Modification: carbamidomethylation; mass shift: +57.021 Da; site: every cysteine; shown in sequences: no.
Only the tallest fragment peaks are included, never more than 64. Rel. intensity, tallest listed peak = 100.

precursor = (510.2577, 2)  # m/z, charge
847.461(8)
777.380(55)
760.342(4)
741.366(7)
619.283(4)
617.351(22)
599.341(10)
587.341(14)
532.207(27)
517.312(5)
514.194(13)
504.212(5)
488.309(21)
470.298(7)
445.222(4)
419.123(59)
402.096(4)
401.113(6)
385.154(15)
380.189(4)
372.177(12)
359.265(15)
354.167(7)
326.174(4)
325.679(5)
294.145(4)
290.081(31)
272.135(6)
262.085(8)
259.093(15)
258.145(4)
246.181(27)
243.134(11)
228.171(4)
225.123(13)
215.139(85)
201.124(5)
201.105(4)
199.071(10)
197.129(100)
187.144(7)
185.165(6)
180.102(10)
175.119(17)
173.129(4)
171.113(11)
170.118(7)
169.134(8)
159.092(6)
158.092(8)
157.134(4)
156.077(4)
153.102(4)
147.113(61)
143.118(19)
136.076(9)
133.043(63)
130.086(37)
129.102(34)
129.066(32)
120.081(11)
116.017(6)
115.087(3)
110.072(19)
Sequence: EICEELVK
Est. probability: 99%
Runners-up: none found
Elemental formula: C43H74N10O16S
Matched intensity: 63%
Backbone bonds with an ion: 6 of 7
Order not shown by the fragments: E1-I2
Peak annotations: y1 (147.113), y2 (246.181), y3 (359.265), y4 (488.309), y5 (617.351), y6 (777.380), b2 (243.134), b4 (532.207), y1-H2O (129.102), y1-NH3 (130.086), y2-H2O (228.171), y4-H2O (470.298), y5-H2O (599.341), y6-H2O^2 (380.189), b2-H2O (225.123), b3-H2O (385.154), b4-H2O (514.194), a2 (215.139), a4 (504.212), internal-EE (259.093), internal-CE-CO (262.085), internal-CE (290.081), internal-EEL-H2O (354.167), internal-EEL (372.177), internal-CEE-H2O (401.113), internal-CEE (419.123), Imm-C(cam) (133.043)

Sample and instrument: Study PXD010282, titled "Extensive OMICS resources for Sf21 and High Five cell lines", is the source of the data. The study's record names Spodoptera frugiperda and Trichoplusia ni. Conditions of this sample: strain: Sf21; material: cells; extract: tryptic peptides, high pH reversed-phase prefractionated; method: MaxQuant Andromeda peak list, HCD FTMS. The digestion used trypsin. Note that fragments of known charge are reported as if singly charged.